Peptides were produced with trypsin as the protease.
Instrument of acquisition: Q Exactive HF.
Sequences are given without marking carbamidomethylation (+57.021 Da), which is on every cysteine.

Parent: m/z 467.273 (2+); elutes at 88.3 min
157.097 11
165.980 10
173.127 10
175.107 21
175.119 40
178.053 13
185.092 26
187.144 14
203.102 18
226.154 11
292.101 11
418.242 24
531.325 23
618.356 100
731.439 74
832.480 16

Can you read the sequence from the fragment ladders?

Charge 2+ and m/z 467.273 put the neutral mass of the precursor at 932.531 Da.

y-ion series, C-terminus onward, starting at 19.018 (water plus a proton):
y1 175.119: +156.101 = R
y? 418.242: +243.123 = a mass that would fit D + K, or R + S
y? 531.325: +113.083 = L/I
y? 618.356: +87.031 = S
y? 731.439: +113.083 = L/I
y? 832.480: +101.041 = T
Final y -> MH+: 101.06 = T

These singly charged ions give only part of the sequence: TTLSL[243.123]R. Mass does not tell L from I, so L stands for either.

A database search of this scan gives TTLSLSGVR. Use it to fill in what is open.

243.123: SGV, 243.122 by calculation
Whole peptide: calculated 932.529 Da, measured 932.531.

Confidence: confident, 99%
Marked peaks:
157.097: internal GV
175.107: a2
175.119: y1
185.092: b2-H2O
203.102: b2
418.242: y4
531.325: y5
618.356: y6
731.439: y7
832.480: y8